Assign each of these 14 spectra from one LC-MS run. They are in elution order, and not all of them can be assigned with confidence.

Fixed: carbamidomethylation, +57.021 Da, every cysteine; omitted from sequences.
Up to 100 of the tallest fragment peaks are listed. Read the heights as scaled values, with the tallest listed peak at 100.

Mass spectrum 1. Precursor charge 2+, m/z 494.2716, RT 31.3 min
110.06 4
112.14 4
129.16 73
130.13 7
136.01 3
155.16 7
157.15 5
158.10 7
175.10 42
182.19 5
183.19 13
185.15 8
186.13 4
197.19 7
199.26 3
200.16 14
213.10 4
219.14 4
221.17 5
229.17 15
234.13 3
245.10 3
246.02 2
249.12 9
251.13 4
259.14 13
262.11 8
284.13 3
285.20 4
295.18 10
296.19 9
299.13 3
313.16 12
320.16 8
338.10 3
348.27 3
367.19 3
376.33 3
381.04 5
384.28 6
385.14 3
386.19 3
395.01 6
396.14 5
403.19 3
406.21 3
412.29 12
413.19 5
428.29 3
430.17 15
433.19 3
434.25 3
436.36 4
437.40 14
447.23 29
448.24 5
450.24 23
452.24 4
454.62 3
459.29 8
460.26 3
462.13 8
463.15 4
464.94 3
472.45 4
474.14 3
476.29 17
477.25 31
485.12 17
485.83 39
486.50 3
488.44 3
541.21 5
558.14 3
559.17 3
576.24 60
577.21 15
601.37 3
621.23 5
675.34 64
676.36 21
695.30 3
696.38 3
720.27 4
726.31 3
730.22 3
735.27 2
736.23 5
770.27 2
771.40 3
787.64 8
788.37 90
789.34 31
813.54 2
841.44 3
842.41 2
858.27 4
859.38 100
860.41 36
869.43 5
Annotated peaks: [(158.10, "y1-NH3"), (175.10, "y1"), (182.19, "b2-H2O"), (183.19, "b2-NH3"), (200.16, "b2"), (229.17, "y2-NH3"), (338.10, "b3-H2O"), (430.17, "y7^2"), (771.40, "y6-NH3"), (788.37, "y6"), (789.34, "y6 13C"), (841.44, "y7-H2O"), (859.38, "y7"), (860.41, "y7 13C")]
Top candidate: KAREQEAR [40%]
Measured neutral mass: 986.529 Da

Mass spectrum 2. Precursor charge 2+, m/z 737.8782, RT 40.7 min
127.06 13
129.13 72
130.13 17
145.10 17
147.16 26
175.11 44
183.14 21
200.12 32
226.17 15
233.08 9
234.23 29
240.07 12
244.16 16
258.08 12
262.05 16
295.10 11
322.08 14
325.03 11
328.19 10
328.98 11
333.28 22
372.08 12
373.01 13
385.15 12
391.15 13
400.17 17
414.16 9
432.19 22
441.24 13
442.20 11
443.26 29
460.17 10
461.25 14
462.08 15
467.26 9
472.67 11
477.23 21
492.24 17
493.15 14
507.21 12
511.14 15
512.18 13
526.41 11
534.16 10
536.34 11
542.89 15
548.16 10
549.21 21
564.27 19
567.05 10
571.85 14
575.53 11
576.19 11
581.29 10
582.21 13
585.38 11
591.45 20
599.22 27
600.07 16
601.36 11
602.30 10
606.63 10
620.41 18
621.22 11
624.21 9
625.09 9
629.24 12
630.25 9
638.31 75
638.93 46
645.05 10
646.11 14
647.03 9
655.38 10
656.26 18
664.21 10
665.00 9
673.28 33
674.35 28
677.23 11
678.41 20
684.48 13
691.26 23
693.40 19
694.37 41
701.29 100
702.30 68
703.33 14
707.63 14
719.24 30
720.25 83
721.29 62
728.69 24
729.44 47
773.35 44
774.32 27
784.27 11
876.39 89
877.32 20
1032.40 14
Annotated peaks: [(129.13, "y1-H2O"), (147.16, "y1"), (183.14, "b2-NH3"), (200.12, "b2"), (234.23, "y2"), (328.19, "b3"), (333.28, "y3"), (443.26, "b4"), (581.29, "b6-H2O"), (620.41, "y6"), (638.31, "y13^2 or b7-H2O"), (876.39, "y9"), (877.32, "y9 13C")]
Top candidate: AQKDGVGQAASEVSK [99%]
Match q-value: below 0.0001
Measured neutral mass: 1473.742 Da

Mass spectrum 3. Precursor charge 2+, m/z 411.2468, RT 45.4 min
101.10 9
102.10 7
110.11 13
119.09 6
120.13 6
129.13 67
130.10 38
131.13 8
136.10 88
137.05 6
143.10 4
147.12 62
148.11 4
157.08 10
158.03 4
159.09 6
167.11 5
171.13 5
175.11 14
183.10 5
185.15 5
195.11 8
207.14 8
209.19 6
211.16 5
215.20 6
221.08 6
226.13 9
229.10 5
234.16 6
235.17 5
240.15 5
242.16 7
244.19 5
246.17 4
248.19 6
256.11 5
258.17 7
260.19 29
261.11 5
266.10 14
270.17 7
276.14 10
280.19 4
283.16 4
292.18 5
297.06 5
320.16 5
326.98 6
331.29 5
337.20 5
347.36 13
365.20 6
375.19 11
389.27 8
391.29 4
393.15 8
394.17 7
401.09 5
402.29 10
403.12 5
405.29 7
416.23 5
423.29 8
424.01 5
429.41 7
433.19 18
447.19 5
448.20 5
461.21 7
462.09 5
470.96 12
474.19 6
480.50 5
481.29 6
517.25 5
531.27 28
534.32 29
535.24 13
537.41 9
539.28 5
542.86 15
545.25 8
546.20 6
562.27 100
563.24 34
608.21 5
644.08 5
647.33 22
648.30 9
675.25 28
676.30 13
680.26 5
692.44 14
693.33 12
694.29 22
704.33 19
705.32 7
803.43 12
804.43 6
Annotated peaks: [(101.10, "a1"), (129.13, "y1-H2O"), (136.10, "Y immonium"), (147.12, "y1"), (242.16, "y2-H2O"), (260.19, "y2"), (292.18, "b2"), (331.29, "y3"), (347.36, "y6^2"), (402.29, "precursor-H2O^2"), (474.19, "b4-NH3"), (534.32, "a5"), (545.25, "b5-NH3"), (562.27, "b5"), (563.24, "b5 13C"), (647.33, "a6"), (675.25, "b6"), (693.33, "y6")]
Top candidate: KYAQAIK [60%]
Measured neutral mass: 820.479 Da

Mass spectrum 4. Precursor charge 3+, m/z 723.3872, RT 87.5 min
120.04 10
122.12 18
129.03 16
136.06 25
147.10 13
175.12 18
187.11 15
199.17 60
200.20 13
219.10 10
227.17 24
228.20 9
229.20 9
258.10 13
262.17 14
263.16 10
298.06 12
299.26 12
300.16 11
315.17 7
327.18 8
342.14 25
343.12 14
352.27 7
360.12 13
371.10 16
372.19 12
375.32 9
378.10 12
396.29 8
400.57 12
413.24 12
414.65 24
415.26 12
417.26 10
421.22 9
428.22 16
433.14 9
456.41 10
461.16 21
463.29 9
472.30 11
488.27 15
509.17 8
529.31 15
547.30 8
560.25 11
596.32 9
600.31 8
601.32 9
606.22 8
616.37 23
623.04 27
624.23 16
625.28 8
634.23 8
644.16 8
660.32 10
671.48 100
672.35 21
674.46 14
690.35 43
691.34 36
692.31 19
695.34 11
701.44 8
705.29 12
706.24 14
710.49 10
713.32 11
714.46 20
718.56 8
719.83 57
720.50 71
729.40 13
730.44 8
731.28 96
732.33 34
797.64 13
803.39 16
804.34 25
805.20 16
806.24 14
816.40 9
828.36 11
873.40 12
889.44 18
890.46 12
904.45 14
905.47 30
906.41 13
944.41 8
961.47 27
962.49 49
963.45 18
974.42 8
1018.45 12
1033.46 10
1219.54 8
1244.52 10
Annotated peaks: none made
Top candidate: not identified
Measured neutral mass: 2167.140 Da

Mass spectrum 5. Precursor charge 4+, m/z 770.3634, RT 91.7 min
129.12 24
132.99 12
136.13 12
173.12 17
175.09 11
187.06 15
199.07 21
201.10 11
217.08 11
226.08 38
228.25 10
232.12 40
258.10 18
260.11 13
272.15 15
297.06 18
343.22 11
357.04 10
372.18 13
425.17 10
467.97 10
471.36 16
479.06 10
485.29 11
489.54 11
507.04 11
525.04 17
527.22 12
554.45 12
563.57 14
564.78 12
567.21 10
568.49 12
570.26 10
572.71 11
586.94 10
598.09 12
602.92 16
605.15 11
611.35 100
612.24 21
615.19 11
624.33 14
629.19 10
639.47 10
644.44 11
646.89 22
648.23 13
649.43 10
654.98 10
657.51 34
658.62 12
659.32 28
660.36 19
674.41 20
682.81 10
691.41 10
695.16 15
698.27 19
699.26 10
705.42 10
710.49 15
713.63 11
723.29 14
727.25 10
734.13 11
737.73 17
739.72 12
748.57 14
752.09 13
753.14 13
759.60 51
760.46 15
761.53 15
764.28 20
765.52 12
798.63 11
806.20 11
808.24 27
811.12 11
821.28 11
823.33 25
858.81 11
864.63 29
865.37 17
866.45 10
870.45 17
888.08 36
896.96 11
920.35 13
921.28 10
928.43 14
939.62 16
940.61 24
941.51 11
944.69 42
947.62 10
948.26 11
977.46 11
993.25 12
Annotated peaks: [(136.13, "Y immonium"), (175.09, "y1"), (425.17, "y3"), (471.36, "b6"), (570.26, "b7"), (611.35, "y17^3 or y10^2"), (659.32, "y5"), (759.60, "y14^2"), (920.35, "y7"), (944.69, "y18^2"), (977.46, "y8"), (993.25, "y19^2")]
Top candidate: GGVGEAVEEEHPGALEPGAAPFGNFPHYSR [99%]
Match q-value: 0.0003
Measured neutral mass: 3077.424 Da

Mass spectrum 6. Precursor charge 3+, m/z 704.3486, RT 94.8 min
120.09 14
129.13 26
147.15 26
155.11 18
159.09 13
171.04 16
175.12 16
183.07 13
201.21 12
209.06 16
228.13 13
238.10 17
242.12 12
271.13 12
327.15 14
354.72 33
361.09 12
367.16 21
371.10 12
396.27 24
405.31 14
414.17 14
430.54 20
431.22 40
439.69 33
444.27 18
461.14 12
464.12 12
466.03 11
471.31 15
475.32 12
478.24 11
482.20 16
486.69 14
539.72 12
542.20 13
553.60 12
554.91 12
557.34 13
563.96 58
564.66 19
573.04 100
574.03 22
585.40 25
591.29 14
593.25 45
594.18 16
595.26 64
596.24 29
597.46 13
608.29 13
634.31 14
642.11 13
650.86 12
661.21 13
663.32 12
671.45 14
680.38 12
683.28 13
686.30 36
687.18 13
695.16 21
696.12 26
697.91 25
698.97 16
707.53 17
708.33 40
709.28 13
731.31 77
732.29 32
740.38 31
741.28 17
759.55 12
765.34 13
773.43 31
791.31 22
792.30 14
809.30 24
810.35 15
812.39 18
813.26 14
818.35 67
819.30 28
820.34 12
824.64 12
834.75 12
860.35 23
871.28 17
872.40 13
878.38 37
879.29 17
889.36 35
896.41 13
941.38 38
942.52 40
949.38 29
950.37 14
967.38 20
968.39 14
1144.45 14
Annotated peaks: [(159.09, "W immonium"), (175.12, "y1"), (209.06, "b2"), (354.72, "b7^2"), (361.09, "y2"), (367.16, "b4"), (405.31, "b8^2"), (464.12, "b5-H2O"), (482.20, "b5"), (573.04, "y10^2"), (595.26, "b6"), (596.24, "b6 13C"), (608.29, "y11^2"), (634.31, "y4"), (708.33, "b7"), (709.28, "b7 13C"), (731.31, "y5"), (732.29, "y5 13C"), (809.30, "b8"), (810.35, "b8 13C"), (818.35, "y6"), (819.30, "y6 13C"), (878.38, "b9-H2O"), (879.29, "b9-H2O 13C"), (889.36, "y7"), (896.41, "b9"), (967.38, "b10"), (968.39, "b10 13C"), (1144.45, "y10")]
Top candidate: AHSADLLTSAPGTASPLCWR [99%]
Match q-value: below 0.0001
Measured neutral mass: 2110.024 Da

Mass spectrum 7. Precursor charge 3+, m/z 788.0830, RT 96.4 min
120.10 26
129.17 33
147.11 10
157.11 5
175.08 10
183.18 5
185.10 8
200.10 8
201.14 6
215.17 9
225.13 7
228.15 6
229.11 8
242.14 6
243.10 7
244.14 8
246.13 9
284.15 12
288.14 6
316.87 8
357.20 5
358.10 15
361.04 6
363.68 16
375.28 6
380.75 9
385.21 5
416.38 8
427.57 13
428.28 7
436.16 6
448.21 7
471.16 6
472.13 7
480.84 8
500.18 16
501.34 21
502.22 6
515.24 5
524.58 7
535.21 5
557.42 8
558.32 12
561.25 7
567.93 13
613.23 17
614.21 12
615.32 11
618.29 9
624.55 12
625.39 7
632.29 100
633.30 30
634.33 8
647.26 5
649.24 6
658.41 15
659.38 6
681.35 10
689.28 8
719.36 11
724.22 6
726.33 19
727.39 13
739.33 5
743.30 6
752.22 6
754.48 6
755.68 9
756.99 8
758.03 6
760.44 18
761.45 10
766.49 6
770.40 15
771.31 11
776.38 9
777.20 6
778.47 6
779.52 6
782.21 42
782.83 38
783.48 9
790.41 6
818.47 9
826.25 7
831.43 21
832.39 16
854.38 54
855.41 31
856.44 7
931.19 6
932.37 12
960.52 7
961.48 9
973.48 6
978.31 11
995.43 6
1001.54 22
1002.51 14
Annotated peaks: [(120.10, "F immonium"), (175.08, "y1"), (228.15, "a2"), (316.87, "y6^2"), (357.20, "a3"), (363.68, "b6^2"), (380.75, "y7^2"), (385.21, "b3"), (436.16, "y4"), (480.84, "y9^2"), (500.18, "b4"), (501.34, "b8^2"), (535.21, "y5"), (567.93, "y11^2"), (613.23, "b5"), (632.29, "y6"), (633.30, "y6 13C"), (658.41, "b11^2"), (681.35, "y13^2"), (726.33, "b6"), (760.44, "y7"), (761.45, "y7 13C"), (766.49, "b13^2"), (782.21, "precursor-H2O^3"), (831.43, "y8"), (854.38, "b7"), (855.41, "b7 13C"), (960.52, "y9"), (1001.54, "b8"), (1002.51, "b8 13C")]
Top candidate: RVEDLLQFINSSEAKPVSSSR [99%]
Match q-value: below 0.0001
Measured neutral mass: 2361.227 Da

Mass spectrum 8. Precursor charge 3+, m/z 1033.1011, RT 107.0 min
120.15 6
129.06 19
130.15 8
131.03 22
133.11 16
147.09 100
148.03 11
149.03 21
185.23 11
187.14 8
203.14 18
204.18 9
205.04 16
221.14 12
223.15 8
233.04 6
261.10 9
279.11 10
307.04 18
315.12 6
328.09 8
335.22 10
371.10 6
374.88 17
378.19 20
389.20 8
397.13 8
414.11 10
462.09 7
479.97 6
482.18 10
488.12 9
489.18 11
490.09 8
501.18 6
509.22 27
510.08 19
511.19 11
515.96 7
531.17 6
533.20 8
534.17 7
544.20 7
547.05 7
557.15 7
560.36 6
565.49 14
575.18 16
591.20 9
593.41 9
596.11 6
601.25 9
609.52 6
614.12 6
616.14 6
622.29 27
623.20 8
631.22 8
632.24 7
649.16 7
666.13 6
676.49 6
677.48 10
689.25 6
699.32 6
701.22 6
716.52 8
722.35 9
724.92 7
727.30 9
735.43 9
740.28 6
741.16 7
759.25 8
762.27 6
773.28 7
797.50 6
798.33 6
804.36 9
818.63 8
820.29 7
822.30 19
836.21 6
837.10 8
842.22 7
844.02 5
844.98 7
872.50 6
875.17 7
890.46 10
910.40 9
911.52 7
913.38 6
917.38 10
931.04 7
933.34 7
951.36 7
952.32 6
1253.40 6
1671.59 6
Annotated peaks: [(120.15, "F immonium"), (129.06, "y1-H2O"), (147.09, "y1"), (205.04, "a2"), (233.04, "b2"), (307.04, "y2"), (378.19, "y3"), (462.09, "b4-H2O"), (509.22, "y4"), (533.20, "b10^2"), (575.18, "b5-H2O"), (622.29, "y5"), (623.20, "y5 13C"), (722.35, "b6-H2O"), (727.30, "y14^2"), (735.43, "y6"), (740.28, "b6"), (798.33, "y15-H2O^2"), (804.36, "y7-H2O"), (822.30, "y7"), (872.50, "b16^2"), (933.34, "y8-H2O")]
Top candidate: MTCSLFNGGPDSCGCVTSGGTESILMACK [99%]
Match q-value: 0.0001
Measured neutral mass: 3096.281 Da

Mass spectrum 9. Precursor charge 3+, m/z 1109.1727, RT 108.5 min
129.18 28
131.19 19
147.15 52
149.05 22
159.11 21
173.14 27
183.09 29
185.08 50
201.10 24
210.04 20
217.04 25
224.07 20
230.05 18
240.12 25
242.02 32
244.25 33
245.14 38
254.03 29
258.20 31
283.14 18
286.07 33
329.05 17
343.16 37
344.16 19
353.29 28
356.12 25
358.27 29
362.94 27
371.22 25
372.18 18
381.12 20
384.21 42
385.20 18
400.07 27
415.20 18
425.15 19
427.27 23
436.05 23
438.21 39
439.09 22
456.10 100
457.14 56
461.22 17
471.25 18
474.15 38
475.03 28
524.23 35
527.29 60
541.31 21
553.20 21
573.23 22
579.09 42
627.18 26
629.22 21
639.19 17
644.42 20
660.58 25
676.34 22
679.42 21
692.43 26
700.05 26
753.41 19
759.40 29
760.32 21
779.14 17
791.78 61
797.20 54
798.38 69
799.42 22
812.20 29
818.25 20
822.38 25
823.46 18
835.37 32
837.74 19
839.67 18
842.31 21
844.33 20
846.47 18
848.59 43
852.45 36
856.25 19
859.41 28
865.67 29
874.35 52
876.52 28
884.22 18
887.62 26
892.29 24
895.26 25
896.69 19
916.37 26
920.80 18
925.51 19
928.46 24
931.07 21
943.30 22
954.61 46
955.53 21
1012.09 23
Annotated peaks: none made
Top candidate: no peptide assigned
Measured neutral mass: 3324.496 Da

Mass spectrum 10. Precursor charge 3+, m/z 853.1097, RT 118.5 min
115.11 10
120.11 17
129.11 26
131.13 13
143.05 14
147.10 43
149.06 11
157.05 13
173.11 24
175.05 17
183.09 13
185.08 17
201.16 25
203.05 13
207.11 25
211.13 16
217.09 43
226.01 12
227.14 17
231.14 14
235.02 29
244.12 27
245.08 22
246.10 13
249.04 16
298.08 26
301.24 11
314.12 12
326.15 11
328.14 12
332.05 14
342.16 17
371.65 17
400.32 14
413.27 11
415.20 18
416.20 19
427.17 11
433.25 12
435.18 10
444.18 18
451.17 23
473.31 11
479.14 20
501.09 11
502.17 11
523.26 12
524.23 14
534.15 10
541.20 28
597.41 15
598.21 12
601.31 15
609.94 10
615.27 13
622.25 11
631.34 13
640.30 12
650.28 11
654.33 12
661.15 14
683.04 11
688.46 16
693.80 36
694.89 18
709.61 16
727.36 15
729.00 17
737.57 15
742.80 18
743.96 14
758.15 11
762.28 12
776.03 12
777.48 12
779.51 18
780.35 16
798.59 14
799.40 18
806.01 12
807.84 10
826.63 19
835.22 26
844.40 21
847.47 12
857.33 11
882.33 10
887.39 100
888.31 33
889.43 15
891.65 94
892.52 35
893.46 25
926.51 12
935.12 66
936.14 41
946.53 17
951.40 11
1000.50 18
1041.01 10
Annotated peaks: [(175.05, "y1"), (207.11, "a2"), (217.09, "b2-H2O"), (235.02, "b2"), (314.12, "b3-H2O"), (332.05, "b3"), (479.14, "b4"), (693.80, "y19^3"), (779.51, "b15^2"), (887.39, "y7"), (888.31, "y7 13C"), (891.65, "y16^2"), (935.12, "y17^2"), (1000.50, "y8")]
Top candidate: M[Oxidation]SPFPLSPAASIVDKLPECVINR [99%]
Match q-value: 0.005
Measured neutral mass: 2556.307 Da

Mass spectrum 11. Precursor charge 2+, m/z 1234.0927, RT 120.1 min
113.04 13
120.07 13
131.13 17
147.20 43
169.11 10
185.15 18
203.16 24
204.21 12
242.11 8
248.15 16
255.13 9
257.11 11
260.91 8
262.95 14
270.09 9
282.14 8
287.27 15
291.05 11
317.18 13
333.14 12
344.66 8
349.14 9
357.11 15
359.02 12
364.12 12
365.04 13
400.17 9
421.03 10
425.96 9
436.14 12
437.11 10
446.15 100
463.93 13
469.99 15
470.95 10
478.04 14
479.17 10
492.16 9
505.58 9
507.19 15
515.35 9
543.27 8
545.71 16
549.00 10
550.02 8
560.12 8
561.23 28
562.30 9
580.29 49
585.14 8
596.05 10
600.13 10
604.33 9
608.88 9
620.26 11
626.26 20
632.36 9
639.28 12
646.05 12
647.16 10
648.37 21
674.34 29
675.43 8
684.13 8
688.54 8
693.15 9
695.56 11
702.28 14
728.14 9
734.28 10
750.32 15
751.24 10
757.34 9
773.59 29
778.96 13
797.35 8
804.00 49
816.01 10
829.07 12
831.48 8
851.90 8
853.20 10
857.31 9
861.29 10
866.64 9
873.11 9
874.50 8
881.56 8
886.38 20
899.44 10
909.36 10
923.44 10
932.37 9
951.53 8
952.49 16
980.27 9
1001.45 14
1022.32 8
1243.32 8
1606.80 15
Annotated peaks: [(120.07, "F immonium"), (147.20, "y1"), (185.15, "b2"), (248.15, "y2"), (349.14, "y3"), (446.15, "y4"), (492.16, "b4"), (543.27, "y5-H2O"), (561.23, "y5"), (562.30, "y5 13C"), (620.26, "a6"), (648.37, "b6"), (674.34, "y6"), (675.43, "y6 13C"), (773.59, "y7"), (881.56, "a8"), (886.38, "y8"), (909.36, "b8"), (952.49, "a9"), (980.27, "b9")]
Top candidate: ALFCGVTCALDSDGNLVLDPTTK [99%]
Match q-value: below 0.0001
Measured neutral mass: 2466.171 Da

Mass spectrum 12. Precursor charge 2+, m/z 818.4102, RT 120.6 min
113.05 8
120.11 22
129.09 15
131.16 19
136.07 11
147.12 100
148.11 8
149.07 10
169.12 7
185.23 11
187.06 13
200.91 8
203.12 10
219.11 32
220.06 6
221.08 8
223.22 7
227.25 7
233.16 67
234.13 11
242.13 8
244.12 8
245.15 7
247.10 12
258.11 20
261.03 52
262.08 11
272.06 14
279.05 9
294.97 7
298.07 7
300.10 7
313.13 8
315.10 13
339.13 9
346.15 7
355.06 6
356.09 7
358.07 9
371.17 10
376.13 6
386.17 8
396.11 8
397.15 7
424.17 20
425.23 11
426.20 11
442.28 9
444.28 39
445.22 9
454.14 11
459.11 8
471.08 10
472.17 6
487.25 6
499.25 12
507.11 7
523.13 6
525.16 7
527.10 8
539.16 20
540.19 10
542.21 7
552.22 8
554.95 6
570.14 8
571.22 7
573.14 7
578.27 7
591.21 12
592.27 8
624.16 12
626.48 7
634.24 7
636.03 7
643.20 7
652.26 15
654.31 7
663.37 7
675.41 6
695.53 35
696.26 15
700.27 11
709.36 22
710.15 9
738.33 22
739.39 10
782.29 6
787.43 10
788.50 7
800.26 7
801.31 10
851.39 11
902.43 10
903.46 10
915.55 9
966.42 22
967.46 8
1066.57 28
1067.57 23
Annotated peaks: [(129.09, "y1-H2O"), (136.07, "Y immonium"), (147.12, "y1"), (219.11, "a2"), (242.13, "y2-H2O"), (247.10, "b2"), (444.28, "y4"), (445.22, "y4 13C"), (507.11, "b4"), (591.21, "y5"), (652.26, "b5-H2O"), (695.53, "y11^2"), (738.33, "y6"), (739.39, "y6 13C"), (851.39, "y7"), (966.42, "y8"), (967.46, "y8 13C")]
Top candidate: FVPYYDLFM[Oxidation]PSLK [95%]
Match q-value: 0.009
Measured neutral mass: 1634.806 Da

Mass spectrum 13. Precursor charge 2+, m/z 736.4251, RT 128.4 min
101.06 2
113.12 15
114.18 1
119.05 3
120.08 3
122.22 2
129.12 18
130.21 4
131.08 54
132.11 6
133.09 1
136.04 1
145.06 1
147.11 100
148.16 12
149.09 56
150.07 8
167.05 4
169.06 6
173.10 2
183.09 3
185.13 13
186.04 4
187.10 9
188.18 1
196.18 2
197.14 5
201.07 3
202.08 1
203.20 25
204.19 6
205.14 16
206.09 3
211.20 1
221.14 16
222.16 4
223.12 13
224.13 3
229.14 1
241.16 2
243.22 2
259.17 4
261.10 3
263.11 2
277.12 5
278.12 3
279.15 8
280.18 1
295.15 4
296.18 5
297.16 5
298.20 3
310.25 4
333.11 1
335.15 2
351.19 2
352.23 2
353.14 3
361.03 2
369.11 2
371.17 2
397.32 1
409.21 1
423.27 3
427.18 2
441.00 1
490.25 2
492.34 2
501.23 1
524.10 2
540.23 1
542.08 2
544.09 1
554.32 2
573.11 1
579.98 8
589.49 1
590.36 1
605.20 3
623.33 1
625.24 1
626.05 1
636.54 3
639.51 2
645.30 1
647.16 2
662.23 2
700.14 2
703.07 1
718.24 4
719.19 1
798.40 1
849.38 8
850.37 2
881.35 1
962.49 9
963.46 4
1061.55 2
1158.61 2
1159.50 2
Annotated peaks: [(129.12, "y1-H2O"), (147.11, "y1"), (183.09, "b2-H2O"), (201.07, "b2"), (296.18, "b3-H2O"), (579.98, "y10^2"), (605.20, "y5"), (636.54, "y11^2"), (962.49, "y8"), (963.46, "y8 13C"), (1158.61, "y10")]
Top candidate: ISLPVILMDETLK [99%]
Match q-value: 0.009
Measured neutral mass: 1470.836 Da

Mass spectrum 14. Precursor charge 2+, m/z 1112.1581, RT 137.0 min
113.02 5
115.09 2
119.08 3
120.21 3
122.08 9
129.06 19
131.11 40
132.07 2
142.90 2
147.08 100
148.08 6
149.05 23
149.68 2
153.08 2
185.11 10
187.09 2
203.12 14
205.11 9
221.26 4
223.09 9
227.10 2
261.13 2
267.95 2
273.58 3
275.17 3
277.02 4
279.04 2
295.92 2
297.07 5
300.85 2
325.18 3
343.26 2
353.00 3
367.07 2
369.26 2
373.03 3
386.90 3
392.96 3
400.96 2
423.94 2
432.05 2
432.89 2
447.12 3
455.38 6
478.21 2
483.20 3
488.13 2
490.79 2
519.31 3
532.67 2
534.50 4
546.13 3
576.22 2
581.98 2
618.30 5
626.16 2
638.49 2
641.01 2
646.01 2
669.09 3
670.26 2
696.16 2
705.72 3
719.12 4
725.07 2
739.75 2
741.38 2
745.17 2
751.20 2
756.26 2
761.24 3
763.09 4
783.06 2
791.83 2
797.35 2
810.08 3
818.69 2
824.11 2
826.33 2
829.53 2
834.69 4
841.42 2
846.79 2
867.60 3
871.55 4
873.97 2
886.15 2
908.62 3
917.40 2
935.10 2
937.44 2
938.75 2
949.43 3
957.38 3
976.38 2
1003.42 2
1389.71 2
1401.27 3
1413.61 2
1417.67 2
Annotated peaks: none made
Top candidate: none found
Measured neutral mass: 2222.302 Da

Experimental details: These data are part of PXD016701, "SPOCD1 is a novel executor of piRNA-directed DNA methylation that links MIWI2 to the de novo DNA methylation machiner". The sample was prepared from Mus musculus. The study asks how the piRNA-guided protein MIWI2 directs de novo DNA methylation of young transposable elements in male foetal germ cells. Anti-HA affinity purifications from foetal testes of mice carrying HA-tagged SPOCD1 were compared with the same purification from wild-type testes to find SPOCD1-associated proteins, with lysates treated with benzonase. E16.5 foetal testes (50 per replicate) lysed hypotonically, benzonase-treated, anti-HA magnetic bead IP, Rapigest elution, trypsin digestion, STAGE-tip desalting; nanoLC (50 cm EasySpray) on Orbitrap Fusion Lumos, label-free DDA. Sample conditions: material: foetal testis; time: embryonic day 16.5; genotype: Spocd1 HA-tagged (Spocd1HA/+); treatment: benzonase; extract: anti-HA immunoprecipitation. Proteins were cut into peptides with trypsin. Setup: Orbitrap Fusion Lumos, HCD. Low-resolution MS/MS; allow 0.5 m/z on fragment masses.